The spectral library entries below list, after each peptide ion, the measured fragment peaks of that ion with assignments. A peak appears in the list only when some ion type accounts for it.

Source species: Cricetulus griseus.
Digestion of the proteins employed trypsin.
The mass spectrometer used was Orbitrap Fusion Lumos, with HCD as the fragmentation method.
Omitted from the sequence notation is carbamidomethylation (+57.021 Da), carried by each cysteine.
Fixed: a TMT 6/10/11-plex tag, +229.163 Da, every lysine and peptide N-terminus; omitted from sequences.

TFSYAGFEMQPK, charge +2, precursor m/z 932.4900
230.170;100.00 (cleaved tag)
473.329;52.00 (y2)
1132.551;21.50 (b8)
376.277;20.53 (y1)
565.319;16.02 (b3)
331.219;15.42 (b1)
856.441;15.17 (b6)
799.419;12.32 (b5)
728.381;11.19 (b4)
700.388;10.73 (a4)
478.287;9.65 (b2)
120.081;9.35 (Imm-F)
1003.508;9.28 (b7)
975.514;7.84 (a7)
303.223;7.08 (a1)
136.076;6.55 (Imm-Y)
1263.594;6.40 (b9)
450.292;5.43 (a2)
537.325;5.13 (a3)
732.426;4.98 (y4)
547.308;4.57 (b3-H2O)
584.361;4.26 (y3-NH3)
1104.556;4.24 (a8)
710.371;4.01 (b4-H2O)
1391.649;3.95 (b10)
861.468;3.66 (y5)
1065.558;3.20 (y7)
601.387;2.68 (y3)
Certainty: confident

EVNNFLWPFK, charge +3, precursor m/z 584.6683
686.367;100.00 (b4)
620.397;87.99 (y3)
159.092;75.39 (Imm-W)
833.436;54.49 (b5)
120.081;44.75 (Imm-F)
376.276;41.43 (y1)
523.344;38.48 (y2)
805.440;33.84 (a5)
572.324;29.57 (b3)
230.170;22.29 (cleaved tag)
946.519;20.07 (b6)
458.281;18.02 (b2)
359.213;16.70 (b1)
310.702;14.38 (y3++)
658.373;13.50 (a4)
806.479;7.77 (y4)
918.523;6.86 (a6)
331.218;4.43 (a1)
430.286;3.66 (a2)
789.450;2.93 (y4-NH3)
300.171;2.37 (int(LW))
669.341;1.75 (b4-NH3)
229.093;1.68 (int(NN))
359.250;1.48 (y1-NH3)
Certainty: confident